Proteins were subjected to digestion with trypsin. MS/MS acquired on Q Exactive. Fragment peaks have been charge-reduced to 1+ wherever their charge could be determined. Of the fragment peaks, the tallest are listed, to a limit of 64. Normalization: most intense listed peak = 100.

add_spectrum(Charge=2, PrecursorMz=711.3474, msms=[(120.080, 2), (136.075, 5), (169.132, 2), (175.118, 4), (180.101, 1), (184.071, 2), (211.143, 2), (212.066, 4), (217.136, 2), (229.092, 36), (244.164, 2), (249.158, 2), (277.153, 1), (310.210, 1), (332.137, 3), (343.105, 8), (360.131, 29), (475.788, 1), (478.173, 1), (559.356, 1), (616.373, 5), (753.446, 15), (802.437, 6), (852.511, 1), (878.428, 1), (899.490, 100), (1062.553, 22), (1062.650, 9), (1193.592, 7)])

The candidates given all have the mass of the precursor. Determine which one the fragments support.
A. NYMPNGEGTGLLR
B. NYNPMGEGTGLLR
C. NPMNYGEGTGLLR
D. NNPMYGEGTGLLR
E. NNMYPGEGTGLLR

E, peptide NNMYPGEGTGLLR. Tally of matched b and y ions: 4 for A, 4 for B, 4 for C, 6 for D and 9 for E.

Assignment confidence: firm
Peak annotations: 136.075 (Y immonium); 175.118 (y(1)); 212.066 (b(2)-NH3); 229.092 (b(2)); 332.137 (a(3)); 343.105 (b(3)-NH3); 360.131 (b(3)); 559.356 (y(5)); 616.373 (y(6)); 802.437 (y(8)); 899.490 (y(9)); 1062.553 (y(10)); 1193.592 (y(11))